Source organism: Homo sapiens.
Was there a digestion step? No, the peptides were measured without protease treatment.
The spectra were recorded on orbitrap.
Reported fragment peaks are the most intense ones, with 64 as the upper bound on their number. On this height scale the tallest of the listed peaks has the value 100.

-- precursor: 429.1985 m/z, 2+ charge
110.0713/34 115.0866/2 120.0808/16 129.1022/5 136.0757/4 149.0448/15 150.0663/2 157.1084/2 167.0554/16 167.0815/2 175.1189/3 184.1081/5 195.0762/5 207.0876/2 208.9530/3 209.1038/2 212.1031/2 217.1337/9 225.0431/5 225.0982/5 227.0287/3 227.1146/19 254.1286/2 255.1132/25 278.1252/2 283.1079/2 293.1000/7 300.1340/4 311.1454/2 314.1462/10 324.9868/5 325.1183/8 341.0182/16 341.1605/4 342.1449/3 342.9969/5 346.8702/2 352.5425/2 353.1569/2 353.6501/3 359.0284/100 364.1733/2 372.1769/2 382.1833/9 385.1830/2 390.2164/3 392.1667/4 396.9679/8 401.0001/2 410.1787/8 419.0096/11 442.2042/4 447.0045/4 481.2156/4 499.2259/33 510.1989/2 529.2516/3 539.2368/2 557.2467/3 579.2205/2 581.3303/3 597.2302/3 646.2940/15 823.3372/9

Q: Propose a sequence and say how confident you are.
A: {"NPFGGASHA": "99%"}

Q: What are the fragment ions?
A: 227.1146 = y2, 314.1462 = y3, 385.1830 = y4, 442.2042 = y5, 499.2259 = y6, 646.2940 = y7, 372.1769 = y8 2+, 212.1031 = b2, 209.1038 = y2-H2O, 481.2156 = y6-H2O, 195.0762 = b2-NH3, 341.1605 = b3-H2O, 342.1449 = b3-NH3, 184.1081 = a2, 353.1569 = int. GASH, 110.0713 = immonium H, 120.0808 = immonium F

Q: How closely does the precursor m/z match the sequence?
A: Error in ppm: -0.4 (calculated m/z 429.1987).

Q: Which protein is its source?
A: Small ribosomal subunit protein uS12 (RPS23, P62266), residues 39 to 47.

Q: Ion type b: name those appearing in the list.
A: b2.

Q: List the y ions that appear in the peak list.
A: y2, y3, y4, y5, y6, y7 and y8.